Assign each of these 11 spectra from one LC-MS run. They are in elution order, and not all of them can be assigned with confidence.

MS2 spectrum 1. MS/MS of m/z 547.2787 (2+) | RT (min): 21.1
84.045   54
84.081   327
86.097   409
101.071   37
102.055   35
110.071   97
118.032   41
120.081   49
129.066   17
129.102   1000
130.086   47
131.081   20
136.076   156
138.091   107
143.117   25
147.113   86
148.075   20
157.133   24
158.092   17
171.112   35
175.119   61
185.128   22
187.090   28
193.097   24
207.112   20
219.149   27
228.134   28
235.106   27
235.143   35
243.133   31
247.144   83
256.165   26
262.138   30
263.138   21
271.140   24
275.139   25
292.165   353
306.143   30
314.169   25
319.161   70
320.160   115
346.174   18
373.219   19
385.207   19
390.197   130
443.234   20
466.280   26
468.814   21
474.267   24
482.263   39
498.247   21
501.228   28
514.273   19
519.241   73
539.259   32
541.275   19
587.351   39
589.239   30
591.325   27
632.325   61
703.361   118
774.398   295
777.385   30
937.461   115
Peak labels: none made
First choice: unassigned

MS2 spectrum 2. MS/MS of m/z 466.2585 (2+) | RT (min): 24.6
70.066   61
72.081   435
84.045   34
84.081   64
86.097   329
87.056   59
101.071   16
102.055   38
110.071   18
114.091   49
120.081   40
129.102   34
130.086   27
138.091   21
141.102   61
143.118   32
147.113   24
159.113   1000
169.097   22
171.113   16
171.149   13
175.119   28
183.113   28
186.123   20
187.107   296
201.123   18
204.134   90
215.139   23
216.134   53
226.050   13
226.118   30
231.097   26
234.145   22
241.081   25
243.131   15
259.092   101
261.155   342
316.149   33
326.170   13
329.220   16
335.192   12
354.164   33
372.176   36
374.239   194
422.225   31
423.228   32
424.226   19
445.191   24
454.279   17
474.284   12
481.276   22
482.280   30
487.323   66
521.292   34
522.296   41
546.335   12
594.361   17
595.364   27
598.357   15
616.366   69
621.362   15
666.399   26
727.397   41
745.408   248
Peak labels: none made
First choice: unidentified

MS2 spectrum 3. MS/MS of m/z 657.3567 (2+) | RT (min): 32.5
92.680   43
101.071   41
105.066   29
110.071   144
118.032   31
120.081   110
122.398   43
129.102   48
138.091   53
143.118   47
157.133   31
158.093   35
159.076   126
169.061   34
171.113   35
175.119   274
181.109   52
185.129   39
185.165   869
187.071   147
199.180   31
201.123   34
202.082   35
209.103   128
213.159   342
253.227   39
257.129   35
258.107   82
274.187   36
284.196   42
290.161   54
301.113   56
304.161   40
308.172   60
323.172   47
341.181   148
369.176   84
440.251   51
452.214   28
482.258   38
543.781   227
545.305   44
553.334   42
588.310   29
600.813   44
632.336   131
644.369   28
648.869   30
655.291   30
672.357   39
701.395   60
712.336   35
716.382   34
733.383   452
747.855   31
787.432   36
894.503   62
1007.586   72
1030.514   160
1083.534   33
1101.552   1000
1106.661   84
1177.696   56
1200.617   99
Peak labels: y1 at 175.119, y2 at 304.161, y4 at 545.305, y5 at 632.336, y6 at 733.383, y9 at 1030.514, y10 at 1101.552, y11 at 1200.617, y11^2 at 600.813, b2 at 213.159, b3 at 284.196, y1-NH3 at 158.093, y10-H2O at 1083.534, a2 at 185.165, internal-VA-CO at 143.118, internal-AD[Dehydrated] at 169.061, internal-VA at 171.113, internal-SI at 201.123, internal-AD[Dehydrated]SI at 369.176, imm. Q at 101.071
First choice: LVAD[Dehydrated]SITSQLER
Confidence: likely
Also possible: LVADS[Dehydrated]ITSQLER (unlikely)

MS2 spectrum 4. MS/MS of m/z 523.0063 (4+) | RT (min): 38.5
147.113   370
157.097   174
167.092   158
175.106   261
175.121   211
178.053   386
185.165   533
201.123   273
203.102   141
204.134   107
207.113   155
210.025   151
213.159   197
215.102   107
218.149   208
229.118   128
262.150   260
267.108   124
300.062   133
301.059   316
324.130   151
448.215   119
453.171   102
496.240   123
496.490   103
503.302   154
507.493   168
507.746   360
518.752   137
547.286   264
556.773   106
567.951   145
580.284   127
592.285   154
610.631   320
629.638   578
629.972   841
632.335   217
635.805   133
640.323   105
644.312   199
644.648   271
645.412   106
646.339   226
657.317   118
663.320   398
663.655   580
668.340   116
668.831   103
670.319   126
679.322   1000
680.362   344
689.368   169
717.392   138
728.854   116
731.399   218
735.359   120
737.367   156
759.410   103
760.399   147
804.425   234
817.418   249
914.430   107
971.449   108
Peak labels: y1 at 147.113, y2 at 218.149, y6 at 680.362, y7 at 817.418, y15^3 at 610.631, y16^3 at 629.638, y17^3 at 663.320, b2 at 203.102, y2-NH3 at 201.123, a2 at 175.106, prec-NH3^4 at 518.752, internal-EH[Carbamidomethyl]E at 453.171, y16^3+i at 629.972, y17^3+i at 663.655
First choice: TTGEH[Carbamidomethyl]EVSFQVHSEVFAK
Confidence: unlikely
Also possible: TTGEHE[Carbamidomethyl]VSFQVHSEVFAK (unlikely); TTGE[Carbamidomethyl]HEVSFQVHSEVFAK (unlikely); [Carbamidomethyl]-TTGEHEVSFQVHSEVFAK (unlikely)

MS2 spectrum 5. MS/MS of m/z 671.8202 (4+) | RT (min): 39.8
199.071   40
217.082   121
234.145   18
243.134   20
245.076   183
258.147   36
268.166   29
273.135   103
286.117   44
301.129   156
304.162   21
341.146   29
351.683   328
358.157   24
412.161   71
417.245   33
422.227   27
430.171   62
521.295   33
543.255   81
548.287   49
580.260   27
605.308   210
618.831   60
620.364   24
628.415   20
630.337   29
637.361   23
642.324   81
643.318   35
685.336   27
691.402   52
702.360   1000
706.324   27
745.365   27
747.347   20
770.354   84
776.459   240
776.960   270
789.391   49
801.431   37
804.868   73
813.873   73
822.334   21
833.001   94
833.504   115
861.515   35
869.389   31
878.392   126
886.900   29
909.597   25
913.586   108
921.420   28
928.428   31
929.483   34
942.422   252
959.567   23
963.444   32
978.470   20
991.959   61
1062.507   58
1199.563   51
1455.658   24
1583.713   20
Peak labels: none made
First choice: unidentified

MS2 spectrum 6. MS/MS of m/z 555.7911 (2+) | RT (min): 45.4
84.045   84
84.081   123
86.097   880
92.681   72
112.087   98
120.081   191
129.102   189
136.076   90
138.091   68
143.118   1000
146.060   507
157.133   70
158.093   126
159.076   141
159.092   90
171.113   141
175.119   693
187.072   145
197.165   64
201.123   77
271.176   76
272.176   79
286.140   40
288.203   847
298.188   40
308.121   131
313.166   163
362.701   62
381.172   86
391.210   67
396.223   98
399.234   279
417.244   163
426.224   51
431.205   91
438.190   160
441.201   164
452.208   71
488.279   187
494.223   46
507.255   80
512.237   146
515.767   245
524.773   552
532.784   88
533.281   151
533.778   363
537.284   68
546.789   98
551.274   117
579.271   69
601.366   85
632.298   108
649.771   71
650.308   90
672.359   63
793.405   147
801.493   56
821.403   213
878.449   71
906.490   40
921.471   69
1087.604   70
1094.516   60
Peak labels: y1 at 175.119, y2 at 288.203, y3 at 441.201, y4 at 512.237, y5^2 at 313.166, y6^2 at 362.701, b2 at 171.113, b3 at 286.140, y1-NH3 at 158.093, y2-NH3 at 271.176, a2 at 143.118, prec-H2O^2 at 546.789, internal-TV at 201.123, imm. L/I at 86.097, imm. R-NH3 at 112.087
First choice: GIDTVLAELR with an aluminium ion in place of three protons (+23.958 Da) (unlocalised)
Confidence: probable

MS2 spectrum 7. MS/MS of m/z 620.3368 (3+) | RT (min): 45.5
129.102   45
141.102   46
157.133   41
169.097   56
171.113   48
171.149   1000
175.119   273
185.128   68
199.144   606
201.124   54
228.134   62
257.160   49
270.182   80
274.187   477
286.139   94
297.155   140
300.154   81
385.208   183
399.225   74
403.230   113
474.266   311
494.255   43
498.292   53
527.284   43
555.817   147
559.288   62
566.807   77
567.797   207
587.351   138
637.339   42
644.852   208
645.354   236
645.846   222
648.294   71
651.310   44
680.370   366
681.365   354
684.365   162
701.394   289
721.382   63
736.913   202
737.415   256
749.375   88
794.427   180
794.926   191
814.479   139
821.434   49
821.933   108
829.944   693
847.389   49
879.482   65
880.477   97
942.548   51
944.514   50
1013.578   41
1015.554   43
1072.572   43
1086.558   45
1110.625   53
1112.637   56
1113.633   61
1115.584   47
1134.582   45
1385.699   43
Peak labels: none made
First choice: none found

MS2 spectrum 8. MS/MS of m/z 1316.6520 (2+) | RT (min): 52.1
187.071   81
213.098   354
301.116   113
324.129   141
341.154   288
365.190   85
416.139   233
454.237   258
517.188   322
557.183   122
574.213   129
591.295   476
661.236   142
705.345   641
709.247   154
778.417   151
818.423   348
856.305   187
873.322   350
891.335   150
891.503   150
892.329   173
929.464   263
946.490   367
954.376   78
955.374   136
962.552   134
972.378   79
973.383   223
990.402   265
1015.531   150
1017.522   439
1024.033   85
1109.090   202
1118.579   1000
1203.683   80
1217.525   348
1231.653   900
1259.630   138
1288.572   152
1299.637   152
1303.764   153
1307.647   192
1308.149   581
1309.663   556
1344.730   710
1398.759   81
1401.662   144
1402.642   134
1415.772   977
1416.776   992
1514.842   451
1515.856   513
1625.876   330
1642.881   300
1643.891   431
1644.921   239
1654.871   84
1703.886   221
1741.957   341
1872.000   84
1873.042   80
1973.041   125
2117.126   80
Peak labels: y2 at 213.098, y3 at 341.154, y4 at 454.237, y5 at 591.295, y6 at 705.345, y7 at 818.423, y8 at 946.490, y9 at 1017.522, y10 at 1118.579, y11 at 1231.653, y12 at 1344.730, y13 at 1415.772, y14 at 1514.842, y15 at 1642.881, y16 at 1741.957, y21^2 at 1109.090, b2 at 187.071, b3 at 301.116, b4 at 416.139, b5 at 517.188, b6 at 574.213, b7 at 661.236, b9 at 891.335, b10 at 990.402, b12 at 1217.525, b13 at 1288.572, b14 at 1401.662, y3-NH3 at 324.129, y8-NH3 at 929.464, y13-NH3 at 1398.759, y15-NH3 at 1625.876, b6-NH3 at 557.183, b9-H2O at 873.322, b10-H2O at 972.378, b10-NH3 at 973.383, prec-H2O^2 at 1307.647, prec-NH3^2 at 1308.149, internal-INH at 365.190, y13+i at 1416.776, y14+i at 1515.856, y15+i at 1643.891
First choice: DANDTGSTEVQVALLTAQINHLQGH
Confidence: confident
Calculated mass: 2631.2889 Da; Precursor mass error: +0.2 ppm; Intensity explained: 80%; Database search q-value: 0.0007

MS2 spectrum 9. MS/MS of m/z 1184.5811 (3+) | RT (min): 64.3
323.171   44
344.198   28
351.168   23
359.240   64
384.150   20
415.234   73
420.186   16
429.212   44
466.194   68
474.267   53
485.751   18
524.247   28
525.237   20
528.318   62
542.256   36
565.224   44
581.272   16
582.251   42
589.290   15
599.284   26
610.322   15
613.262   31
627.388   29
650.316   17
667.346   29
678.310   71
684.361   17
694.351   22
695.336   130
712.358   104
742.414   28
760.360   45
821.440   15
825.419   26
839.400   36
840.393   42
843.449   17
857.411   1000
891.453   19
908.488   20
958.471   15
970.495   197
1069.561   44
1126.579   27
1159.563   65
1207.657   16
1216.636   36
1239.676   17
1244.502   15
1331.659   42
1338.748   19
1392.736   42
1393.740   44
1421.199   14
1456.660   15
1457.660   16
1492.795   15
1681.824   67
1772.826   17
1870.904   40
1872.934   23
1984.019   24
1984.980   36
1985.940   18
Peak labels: y3 at 359.240, y4 at 474.267, y5 at 589.290, y7 at 760.360, y8 at 857.411, y8^2 at 429.212, y9 at 970.495, y9^2 at 485.751, y10 at 1069.561, y11 at 1216.636, y12 at 1331.659, y16 at 1681.824, b5 at 542.256, b6 at 599.284, b7 at 712.358, b9 at 908.488, b11 at 1126.579, b12 at 1239.676, b13 at 1338.748, b18 at 1870.904, y8-H2O at 839.400, y8-NH3 at 840.393, b5-H2O at 524.247, b5-NH3 at 525.237, b6-H2O at 581.272, b6-NH3 at 582.251, b7-H2O at 694.351, b7-NH3 at 695.336, b9-NH3 at 891.453, internal-PVF at 344.198, internal-PD[Dehydrated]GV at 351.168, internal-PGND at 384.150, internal-PVFA at 415.234, internal-PD[Dehydrated]GVD at 466.194, internal-PVFAI at 528.318, internal-PD[Dehydrated]GVDF at 613.262, internal-PVFAIV at 627.388
First choice: EANNLGIPVFAIVDTNSDPD[Dehydrated]GVDFVIPGNDDAIR
Confidence: likely
Also possible: EANNLGIPVFAIVDTNSD[Dehydrated]PDGVDFVIPGNDDAIR (unlikely); EANNLGIPVFAIVD[Dehydrated]TNSDPDGVDFVIPGNDDAIR (unlikely)

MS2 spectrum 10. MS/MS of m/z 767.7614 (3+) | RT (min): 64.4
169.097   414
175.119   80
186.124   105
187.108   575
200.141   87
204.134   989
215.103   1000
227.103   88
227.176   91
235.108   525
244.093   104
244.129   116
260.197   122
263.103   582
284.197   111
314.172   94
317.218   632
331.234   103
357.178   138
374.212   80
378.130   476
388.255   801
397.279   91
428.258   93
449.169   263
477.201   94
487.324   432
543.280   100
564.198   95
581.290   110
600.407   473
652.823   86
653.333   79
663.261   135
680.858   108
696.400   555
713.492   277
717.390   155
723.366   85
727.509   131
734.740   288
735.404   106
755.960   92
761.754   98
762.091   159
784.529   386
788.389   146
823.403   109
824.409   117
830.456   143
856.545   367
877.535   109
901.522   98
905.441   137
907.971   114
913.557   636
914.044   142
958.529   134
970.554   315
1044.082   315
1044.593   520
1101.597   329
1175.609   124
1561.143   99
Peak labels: none made
First choice: no reliable match

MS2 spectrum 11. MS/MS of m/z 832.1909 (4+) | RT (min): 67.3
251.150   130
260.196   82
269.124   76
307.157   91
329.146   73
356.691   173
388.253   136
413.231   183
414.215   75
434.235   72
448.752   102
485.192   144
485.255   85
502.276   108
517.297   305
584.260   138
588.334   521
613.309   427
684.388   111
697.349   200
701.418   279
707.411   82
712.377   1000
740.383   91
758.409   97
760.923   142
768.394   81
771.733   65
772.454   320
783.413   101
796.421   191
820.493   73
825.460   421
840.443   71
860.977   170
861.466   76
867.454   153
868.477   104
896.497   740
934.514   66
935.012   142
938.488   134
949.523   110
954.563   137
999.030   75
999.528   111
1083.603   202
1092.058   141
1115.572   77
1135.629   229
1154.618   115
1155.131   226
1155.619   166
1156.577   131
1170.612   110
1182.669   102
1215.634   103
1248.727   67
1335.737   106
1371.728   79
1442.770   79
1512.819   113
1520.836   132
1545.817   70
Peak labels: none made
First choice: not identified

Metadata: Sample details: method: data-dependent acquisition. Protease used: trypsin. Spectra were acquired by HCD fragmentation.